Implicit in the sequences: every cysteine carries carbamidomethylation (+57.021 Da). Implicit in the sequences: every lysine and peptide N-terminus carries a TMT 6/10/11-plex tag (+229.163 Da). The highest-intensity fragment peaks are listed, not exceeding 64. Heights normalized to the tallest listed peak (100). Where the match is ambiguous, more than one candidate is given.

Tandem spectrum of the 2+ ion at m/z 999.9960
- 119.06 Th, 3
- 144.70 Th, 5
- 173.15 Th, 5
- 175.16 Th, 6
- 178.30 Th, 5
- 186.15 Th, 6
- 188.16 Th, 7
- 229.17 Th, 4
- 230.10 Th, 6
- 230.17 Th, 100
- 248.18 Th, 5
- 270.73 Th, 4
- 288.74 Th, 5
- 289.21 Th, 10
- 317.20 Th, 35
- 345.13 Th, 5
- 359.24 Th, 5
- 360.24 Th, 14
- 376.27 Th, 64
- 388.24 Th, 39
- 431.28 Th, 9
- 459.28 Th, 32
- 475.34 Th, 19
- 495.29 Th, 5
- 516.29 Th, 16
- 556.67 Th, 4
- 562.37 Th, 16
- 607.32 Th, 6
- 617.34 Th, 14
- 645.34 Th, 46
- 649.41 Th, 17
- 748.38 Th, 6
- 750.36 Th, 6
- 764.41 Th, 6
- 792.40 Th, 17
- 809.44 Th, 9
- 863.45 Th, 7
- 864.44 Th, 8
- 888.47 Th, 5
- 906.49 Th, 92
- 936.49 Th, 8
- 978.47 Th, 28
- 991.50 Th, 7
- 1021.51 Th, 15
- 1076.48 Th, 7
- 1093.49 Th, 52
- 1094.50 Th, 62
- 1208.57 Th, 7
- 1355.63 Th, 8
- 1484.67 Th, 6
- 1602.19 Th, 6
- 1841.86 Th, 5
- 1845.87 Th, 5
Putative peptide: SAAGEFADDPCSSVK - 0.99
Modifications: only the fixed ones; Theoretical neutral mass: 1997.9770 Da; Bond coverage: 14 of 14; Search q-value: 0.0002; Species: Mus musculus; Stretches of unproven order: none
Annotated peaks: 230.17: whole tag, 906.49: y6, 376.27: y1, 1094.50: b9 isotope, 1093.49: b9, 645.34: b5, 388.24: b2, 317.20: b1, 459.28: b3, 978.47: b8, 475.34: y2, 649.41: y4, 792.40: b6, 562.37: y3, 516.29: b4, 1021.51: y7, 360.24: a2, 617.34: a5, 289.21: a1, 431.28: a3, 809.44: y5, 863.45: b7, 764.41: a6, 888.47: y6-18

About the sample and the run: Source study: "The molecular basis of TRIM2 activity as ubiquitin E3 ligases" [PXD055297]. The study's record names Homo sapiens and Mus musculus. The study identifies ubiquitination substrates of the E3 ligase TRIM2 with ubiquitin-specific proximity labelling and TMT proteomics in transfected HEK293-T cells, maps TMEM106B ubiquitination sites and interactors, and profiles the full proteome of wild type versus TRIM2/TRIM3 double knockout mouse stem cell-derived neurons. Proteins were cut into peptides with trypsin. For these spectra the fragmentation method was HCD.